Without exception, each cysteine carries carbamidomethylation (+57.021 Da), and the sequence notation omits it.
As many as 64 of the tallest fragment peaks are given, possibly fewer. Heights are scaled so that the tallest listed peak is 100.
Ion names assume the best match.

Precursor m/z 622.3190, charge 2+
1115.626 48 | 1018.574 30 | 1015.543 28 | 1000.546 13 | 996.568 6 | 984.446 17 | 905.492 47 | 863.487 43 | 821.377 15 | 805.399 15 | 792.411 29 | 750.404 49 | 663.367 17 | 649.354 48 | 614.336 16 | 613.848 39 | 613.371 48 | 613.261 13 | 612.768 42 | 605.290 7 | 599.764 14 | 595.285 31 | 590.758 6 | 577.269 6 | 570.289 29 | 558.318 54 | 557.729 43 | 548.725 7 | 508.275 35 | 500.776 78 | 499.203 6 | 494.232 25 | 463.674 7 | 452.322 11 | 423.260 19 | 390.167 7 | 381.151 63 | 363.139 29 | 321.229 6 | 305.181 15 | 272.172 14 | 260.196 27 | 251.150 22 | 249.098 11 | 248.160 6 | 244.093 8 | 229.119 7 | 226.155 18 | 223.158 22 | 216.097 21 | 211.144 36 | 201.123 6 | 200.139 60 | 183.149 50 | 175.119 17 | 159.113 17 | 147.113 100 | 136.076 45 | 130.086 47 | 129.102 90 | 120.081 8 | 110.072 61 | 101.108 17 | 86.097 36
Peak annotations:
147.113 y1
260.196 y2
423.260 y3
649.354 y5
750.404 y6
863.487 y7
1000.546 y8
500.776 y8 2+
244.093 b2
381.151 b3
494.232 b4
595.285 b5
821.377 b7
984.446 b8
129.102 y1-H2O
130.086 y1-NH3
363.139 b3-H2O
577.269 b5-H2O
216.097 a2
251.150 int. HL
390.167 int. PEY
86.097 immonium L/I
101.108 immonium K
110.072 immonium H
136.076 immonium Y
Sequences that fit: {"NEHLTPEYLK": "very high, 99%"}
PTMs: none
Molecular formula: C56H86N14O18
Monoisotopic mass: 1242.6245 Da
Error: -0.8 ppm
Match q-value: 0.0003
Organism: Psylliodes chrysocephalus
Measured neutral mass: 1242.623 Da

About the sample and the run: The sample was obtained from Psylliodes chrysocephalus. The sample: material: whole body, adult females (pool of 4). The digest was prepared with trypsin. Recorded with HCD fragmentation (instrument: Q Exactive).